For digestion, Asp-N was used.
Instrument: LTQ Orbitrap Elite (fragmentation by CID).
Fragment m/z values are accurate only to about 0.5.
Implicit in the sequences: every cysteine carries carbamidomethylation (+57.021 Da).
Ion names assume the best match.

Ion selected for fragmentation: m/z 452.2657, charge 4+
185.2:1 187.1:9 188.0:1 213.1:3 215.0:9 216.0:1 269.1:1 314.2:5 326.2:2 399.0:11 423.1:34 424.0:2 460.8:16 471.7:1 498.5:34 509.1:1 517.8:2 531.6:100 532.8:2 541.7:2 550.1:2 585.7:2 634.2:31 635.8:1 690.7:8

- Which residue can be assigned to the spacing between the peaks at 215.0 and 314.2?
  The residue mass of valine (V) is 99.1, which matches the gap of 99.2.

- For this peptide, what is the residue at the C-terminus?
  It is arginine (R).

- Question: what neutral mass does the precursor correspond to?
  1805.034 Da; that is (m/z − 1.00728) times 4.

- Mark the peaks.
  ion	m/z
y12++	634.2
y13++ +I	690.7
y13+++	460.8
y14+++ +I	498.5
y15+++ +V	531.6
b2 +DV	215.0
b3 +V	314.2
a2	187.1
y12+++ or y7++	423.1

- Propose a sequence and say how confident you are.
  1. DVVIIPAGVPRKPGMTR (very high)

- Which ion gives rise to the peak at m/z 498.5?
  At m/z 498.5: y14+++, corresponding to the last 14 residues (IIPAGVPRKPGMTR), charge 3+.